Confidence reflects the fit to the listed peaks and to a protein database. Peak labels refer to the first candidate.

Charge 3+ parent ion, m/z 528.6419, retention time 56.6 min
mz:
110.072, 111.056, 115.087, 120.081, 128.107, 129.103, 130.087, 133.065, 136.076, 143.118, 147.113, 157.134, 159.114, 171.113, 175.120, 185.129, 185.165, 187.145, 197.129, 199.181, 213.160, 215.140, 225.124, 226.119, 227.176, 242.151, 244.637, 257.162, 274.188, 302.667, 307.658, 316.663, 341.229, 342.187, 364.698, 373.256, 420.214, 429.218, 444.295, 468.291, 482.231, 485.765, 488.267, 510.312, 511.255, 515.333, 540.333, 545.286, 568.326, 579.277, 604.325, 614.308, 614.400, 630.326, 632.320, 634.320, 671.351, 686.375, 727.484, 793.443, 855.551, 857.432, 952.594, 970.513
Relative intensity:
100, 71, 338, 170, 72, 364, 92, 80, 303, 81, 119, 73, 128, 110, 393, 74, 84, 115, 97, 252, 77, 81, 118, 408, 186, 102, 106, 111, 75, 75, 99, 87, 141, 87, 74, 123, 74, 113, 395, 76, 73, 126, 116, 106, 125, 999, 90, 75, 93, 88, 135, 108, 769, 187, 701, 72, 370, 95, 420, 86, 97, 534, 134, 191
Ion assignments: 143.118 [int(VA-CO)] | 157.134 [int(AL-CO)] | 171.113 [int(VA)] | 175.120 [y1+] | 185.129 [int(AL)] | 185.165 [int(LV-CO)] | 213.160 [int(LV)] | 226.119 [int(PQ)] | 242.151 [int(QL)] | 244.637 [b4++] | 257.162 [y2-NH3+] | 274.188 [y2+] | 307.658 [b6-H2O++] | 316.663 [b6++] | 341.229 [b3+] | 373.256 [y3+] | 420.214 [b8-H2O++] | 429.218 [b8++] | 444.295 [y4+] | 468.291 [y9-NH3++] | 485.765 [b9++] | 488.267 [b4+] | 515.333 [y5+] | 545.286 [b5+] | 568.326 [b6-CH4SO+] | 604.325 [a6+] | 614.308 [b6-H2O+] | 614.400 [y6+] | 632.320 [b6+] | 727.484 [y7+] | 855.551 [y8+] | 857.432 [b8+] | 952.594 [y9+] | 970.513 [b9+]
Peptide call: RALM[+15.9949]GSPQLVAAVVR 99%
Modifications: oxidation on M4
Formula: C68H122N22O19S
Monoisotopic mass: 1582.8977 Da
Cleavages seen: 12 of 14
Precursor neutral mass: 1582.904 Da
Residues whose order the peaks leave open: R1-L3

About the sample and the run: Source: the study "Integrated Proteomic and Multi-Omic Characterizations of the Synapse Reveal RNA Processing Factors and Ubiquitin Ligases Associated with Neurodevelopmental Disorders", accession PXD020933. The study covers Homo sapiens and Mus musculus. Recorded for this sample: material: cortex; genotype: wild type; treatment: immunoprecipitation with anti-CUL3; time: adult; extract: immunoprecipitate. The enzyme used for digestion was trypsin. Spectra were acquired by HCD fragmentation; the instrument was Q Exactive.